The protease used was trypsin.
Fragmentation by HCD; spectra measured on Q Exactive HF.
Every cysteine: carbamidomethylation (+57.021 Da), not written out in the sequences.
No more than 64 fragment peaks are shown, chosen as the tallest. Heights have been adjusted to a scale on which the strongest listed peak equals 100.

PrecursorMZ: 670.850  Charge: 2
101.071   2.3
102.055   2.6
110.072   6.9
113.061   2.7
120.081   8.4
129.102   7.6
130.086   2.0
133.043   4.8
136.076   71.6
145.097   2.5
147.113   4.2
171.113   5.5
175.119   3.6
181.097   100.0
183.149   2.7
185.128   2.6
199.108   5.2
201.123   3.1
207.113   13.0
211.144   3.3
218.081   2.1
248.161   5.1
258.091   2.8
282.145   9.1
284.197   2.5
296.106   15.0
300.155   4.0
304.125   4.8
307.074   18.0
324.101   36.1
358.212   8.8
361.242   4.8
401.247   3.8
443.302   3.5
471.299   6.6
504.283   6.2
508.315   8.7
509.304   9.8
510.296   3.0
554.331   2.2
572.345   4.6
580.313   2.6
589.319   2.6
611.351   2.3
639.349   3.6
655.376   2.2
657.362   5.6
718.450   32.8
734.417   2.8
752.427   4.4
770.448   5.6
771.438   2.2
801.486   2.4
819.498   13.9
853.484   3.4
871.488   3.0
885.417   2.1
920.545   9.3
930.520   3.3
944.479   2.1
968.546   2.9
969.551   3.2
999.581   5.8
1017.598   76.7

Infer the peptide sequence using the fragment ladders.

The precursor's neutral mass is 1339.685 Da, given m/z 670.850 and charge 2+.

Reading from the C-terminal end, the y series starts at water plus a proton (19.018):
y1 147.113: +128.095 = K
y2 248.161: +101.048 = T
y3 361.242: +113.081 = L/I
y4 508.315: +147.073 = F
y6 718.450: +210.135 = a gap consistent with L/I + P
y7 819.498: +101.048 = T
y8 920.545: +101.047 = T
y9 1017.598: +97.053 = P
Difference between MH+ and the last y ion: 323.09 = a gap consistent with C(+57.02) + Y

These steps get as far as [323.09]PTT[210.135]FLTK, leaving the gaps open. L stands for leucine or isoleucine, which have the same mass.

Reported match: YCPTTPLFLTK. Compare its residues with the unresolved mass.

323.09 = YC[Carbamidomethyl] (calculated 323.094)
210.135 = PL (calculated 210.137)
The peptide's calculated mass is 1339.685 Da.

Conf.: 99%
Ion assignments:
F immonium 120.08
y1-18 129.10
y1-17 130.09
C(cam) immonium 133.04
Y immonium 136.08
y1 147.11
internal PT-28 171.11
internal PT-18 181.10
internal PL-28 183.15
internal PT 199.11
internal PL 211.14
y2 248.16
internal CP 258.09
internal PTT-18 282.15
a2 296.11
internal PTT 300.16
b2 324.10
internal PLF 358.21
y3 361.24
y7-18^2 401.25
internal PLFL 471.30
y4 508.32
y9^2 509.30
internal PTTPL 510.30
internal PLFLT 572.35
y10-18^2 580.31
y10^2 589.32
internal PTTPLF 657.36
y6 718.45
y7-18 801.49
y7 819.50
y8 920.55
y9-18 999.58
y9 1017.60